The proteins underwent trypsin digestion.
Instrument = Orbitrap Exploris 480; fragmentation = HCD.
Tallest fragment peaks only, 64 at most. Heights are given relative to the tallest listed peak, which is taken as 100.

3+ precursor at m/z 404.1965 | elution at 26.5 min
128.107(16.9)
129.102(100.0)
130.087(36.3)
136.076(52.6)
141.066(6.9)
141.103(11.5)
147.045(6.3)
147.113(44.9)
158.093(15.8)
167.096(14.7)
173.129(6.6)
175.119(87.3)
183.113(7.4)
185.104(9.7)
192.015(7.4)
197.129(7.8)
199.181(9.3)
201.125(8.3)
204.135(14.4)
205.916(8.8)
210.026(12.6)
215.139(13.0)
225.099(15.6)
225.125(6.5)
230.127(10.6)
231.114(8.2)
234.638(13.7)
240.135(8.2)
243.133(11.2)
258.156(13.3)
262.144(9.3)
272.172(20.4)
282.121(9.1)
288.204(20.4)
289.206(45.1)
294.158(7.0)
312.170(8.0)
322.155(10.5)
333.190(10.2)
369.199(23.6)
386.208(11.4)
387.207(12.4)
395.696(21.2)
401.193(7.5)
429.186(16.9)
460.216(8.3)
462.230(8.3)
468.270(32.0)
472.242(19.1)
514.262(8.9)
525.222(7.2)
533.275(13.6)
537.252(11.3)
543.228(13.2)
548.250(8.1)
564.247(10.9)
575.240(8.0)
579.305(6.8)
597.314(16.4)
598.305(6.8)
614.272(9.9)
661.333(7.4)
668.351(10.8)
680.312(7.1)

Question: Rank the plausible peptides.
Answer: HSGFNAEVH[Carbamidomethyl]R
Chance of being right: 90%

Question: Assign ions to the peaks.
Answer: 175.12 is y_1 | 369.20 is y_2 | 185.10 is y_2^2+ | 468.27 is y_3 | 234.64 is y_3^2+ | 597.31 is y_4 | 668.35 is y_5 | 537.25 is y_9^2+ | 225.10 is b_2 | 282.12 is b_3 | 429.19 is b_4 | 543.23 is b_5 | 614.27 is b_6 | 158.09 is y_1-17 | 579.31 is y_4-18 | 525.22 is b_5-18 | 401.19 is a_4

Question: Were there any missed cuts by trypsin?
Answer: There are none.

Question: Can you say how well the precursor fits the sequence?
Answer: The m/z should be 404.1952 in theory, so the error is +3.1 ppm.